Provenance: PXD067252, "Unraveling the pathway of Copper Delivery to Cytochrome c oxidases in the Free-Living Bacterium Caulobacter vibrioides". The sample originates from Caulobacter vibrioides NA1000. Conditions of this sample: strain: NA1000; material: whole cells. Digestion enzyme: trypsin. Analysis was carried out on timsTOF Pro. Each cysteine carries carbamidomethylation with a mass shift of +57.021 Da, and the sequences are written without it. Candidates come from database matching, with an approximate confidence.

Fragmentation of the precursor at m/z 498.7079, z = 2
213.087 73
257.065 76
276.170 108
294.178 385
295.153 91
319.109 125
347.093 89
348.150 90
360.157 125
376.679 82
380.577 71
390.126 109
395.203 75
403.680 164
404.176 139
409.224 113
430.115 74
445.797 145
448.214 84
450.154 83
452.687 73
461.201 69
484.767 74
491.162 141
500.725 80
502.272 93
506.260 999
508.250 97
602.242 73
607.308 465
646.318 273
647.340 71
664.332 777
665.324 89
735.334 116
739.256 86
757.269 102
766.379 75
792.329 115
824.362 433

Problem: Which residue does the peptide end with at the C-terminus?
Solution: It is lysine (K).

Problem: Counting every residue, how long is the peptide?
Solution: 9 residues long.

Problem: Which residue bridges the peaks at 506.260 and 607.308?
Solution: Delta = 101.048; match: threonine (T) (residue mass 101.048).

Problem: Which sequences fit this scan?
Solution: GDCGTPDFK, probability 0.99

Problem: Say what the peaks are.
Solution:
294.178: y2
506.260: y4
607.308: y5
664.332: y6
824.362: y7
491.162: b5
276.170: y2-H2O
295.153: y5-H2O²⁺
646.318: y6-H2O
403.680: y7-H2O²⁺
404.176: y7-NH3²⁺
213.087: internal PD
319.109: internal CGT
360.157: internal PDF
461.201: internal TPDF

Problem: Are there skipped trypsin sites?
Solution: No missed sites.

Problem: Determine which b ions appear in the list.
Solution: b5.